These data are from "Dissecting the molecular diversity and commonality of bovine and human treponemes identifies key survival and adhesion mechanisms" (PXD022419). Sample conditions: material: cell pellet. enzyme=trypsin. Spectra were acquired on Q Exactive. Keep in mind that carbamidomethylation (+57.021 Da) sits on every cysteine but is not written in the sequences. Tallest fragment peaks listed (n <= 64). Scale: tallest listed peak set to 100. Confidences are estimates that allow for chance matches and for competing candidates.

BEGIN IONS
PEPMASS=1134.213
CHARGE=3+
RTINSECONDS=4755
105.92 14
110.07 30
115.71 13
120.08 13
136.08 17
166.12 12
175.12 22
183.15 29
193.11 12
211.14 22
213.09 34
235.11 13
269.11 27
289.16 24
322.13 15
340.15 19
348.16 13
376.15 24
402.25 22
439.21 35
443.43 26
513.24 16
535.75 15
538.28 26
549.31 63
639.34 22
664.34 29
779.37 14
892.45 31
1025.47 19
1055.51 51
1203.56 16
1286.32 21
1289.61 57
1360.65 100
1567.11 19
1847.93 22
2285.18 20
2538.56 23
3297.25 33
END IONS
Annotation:
mz,ion
175.12,y1
289.16,y3
402.25,y4
549.31,y5
664.34,y6
779.37,y7
892.45,y8
1055.51,y9
1289.61,y11
1360.65,y12
269.11,b2
340.15,b3
439.21,b4
538.28,b5
639.34,b6
193.11,y4-NH3++
322.13,b3-H2O
1025.47,b10-H2O
513.24,b10-H2O++
183.15,PL-CO internal
211.14,PL internal
213.09,PD internal
235.11,SF internal
376.15,PDY internal
110.07,Imm-H
120.08,Imm-F
136.08,Imm-Y
Likeliest peptide: HMAVVTSETSPLANNPDYLASFYIDDFIGGR
How sure: 0.99
Modifications: none; Elemental formula: C152H226N38O49S; Backbone bonds with an ion: 15 of 30; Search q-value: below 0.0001; Observed mass: 3399.617 Da